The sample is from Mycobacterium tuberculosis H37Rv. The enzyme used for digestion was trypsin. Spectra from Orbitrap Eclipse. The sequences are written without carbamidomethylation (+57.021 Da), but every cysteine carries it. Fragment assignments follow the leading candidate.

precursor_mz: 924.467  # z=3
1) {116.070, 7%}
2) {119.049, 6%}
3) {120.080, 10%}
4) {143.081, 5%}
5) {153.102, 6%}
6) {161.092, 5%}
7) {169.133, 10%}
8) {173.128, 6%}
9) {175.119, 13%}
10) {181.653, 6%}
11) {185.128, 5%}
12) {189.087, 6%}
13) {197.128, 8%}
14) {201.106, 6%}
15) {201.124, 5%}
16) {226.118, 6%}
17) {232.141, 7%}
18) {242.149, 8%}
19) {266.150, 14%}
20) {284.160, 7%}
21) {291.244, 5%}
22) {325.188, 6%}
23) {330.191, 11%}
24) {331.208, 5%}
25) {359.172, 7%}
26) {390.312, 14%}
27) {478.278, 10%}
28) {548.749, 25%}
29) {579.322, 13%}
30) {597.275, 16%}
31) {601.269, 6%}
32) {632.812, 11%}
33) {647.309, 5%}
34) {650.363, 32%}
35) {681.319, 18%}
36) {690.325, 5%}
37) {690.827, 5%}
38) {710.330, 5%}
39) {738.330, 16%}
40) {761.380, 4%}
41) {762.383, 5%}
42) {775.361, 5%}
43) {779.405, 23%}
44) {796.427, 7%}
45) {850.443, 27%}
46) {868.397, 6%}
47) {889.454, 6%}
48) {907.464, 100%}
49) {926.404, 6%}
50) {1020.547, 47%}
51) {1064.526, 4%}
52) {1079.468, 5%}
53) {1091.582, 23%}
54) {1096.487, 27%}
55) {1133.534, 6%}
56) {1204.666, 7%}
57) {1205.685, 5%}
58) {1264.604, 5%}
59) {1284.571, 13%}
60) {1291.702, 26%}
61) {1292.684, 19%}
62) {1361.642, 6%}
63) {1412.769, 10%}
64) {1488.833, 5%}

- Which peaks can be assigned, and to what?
  y1 = 175.12, y2 = 232.14, y3 = 331.21, y4 = 478.28, y5 = 579.32, y6 = 650.36, y7 = 779.41, y8 = 850.44, y9 = 907.46, y10 = 1020.55, y11 = 1091.58, y12 = 1204.67, y13 = 1291.70, b2 = 189.09, b9 = 926.40, b12 = 1284.57, y7-NH3 = 762.38, y9-H2O = 889.45, b15-H2O^2+ = 775.36, a2 = 161.09, int. PV-CO = 169.13, int. SL-CO = 173.13, int. LA = 185.13, int. PV = 197.13, int. SL = 201.12, int. ALG = 242.15, int. PVS-H2O = 266.15, int. PVS = 284.16, int. PFN = 359.17, int. PMGSLD = 601.27, imm(F) = 120.08

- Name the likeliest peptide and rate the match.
  STPMGSLDHPFNPVSLALGAEATFVGR
Match confidence: very strong, 99%
Other contenders: none close

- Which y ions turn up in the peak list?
  y1, y2, y3, y4, y5, y6, y7, y8, y9, y10, y11, y12 and y13.